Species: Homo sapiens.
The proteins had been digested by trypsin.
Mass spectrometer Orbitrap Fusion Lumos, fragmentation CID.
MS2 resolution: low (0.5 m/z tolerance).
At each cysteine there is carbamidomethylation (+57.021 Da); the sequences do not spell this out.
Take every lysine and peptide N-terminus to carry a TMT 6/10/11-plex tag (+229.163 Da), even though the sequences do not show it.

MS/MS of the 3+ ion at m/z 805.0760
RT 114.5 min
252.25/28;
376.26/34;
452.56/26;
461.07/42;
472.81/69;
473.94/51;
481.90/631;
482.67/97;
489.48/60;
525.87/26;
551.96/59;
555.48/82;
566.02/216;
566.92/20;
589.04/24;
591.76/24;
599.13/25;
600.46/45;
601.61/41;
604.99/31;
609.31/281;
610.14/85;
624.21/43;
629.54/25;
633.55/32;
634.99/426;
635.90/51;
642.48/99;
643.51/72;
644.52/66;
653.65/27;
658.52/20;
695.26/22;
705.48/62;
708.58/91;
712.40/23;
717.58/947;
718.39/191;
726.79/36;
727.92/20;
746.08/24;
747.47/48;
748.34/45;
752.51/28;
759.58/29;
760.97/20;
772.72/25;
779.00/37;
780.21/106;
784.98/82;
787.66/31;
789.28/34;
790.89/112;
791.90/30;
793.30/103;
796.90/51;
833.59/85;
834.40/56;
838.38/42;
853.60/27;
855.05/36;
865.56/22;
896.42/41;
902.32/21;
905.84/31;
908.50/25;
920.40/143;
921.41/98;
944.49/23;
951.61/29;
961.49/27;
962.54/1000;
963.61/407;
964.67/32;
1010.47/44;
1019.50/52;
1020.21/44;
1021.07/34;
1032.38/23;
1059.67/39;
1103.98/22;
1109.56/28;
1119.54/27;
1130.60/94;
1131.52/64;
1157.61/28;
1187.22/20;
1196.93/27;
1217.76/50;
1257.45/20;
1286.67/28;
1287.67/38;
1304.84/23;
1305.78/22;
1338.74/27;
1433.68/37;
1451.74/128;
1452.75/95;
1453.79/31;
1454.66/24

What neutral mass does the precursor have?
2412.206 Da = 3 × (m/z − 1.00728).

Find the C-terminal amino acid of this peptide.
That is lysine (K).

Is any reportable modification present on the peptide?
No reportable modification.

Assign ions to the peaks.
376.26 = y1 +K, 489.48 = y2 +L, 865.56 = y5 +CTD, 962.54 = y6 +P, 481.90 = y6++, 1109.56 = y7 +F, 555.48 = y7++, 642.48 = y9++ +SS, 747.47 = y11++ +PI, 790.89 = y12++ +S, 833.59 = b5, 920.40 = b6 +S, 1130.60 = b8 +PI, 566.02 = b8++, 1217.76 = b9 +S, 609.31 = b9++, 1451.74 = b11 +SF, 1019.50 = b16++, 944.49 = y6-H2O, 1286.67 = b10-H2O, 1433.68 = b11-H2O, 717.58 = b11-H2O++, 834.40 = b5 13C, 921.41 = b6 13C, 963.61 = y6 13C, 1131.52 = b8 13C, 1452.75 = b11 13C

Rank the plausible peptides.
1. DTCVQSPISSFPCTDLK: 0.99

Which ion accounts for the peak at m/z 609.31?
The peak at m/z 609.31 is the ion b9++, which here means the first 9 residues (DTCVQSPIS), charge 2+.

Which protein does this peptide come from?
Beta/gamma crystallin domain-containing protein 1 (CRYBG1, Q9Y4K1), residues 887 to 903.

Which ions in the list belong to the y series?
y1, y2, y5, y6, y7, y9, y11 and y12.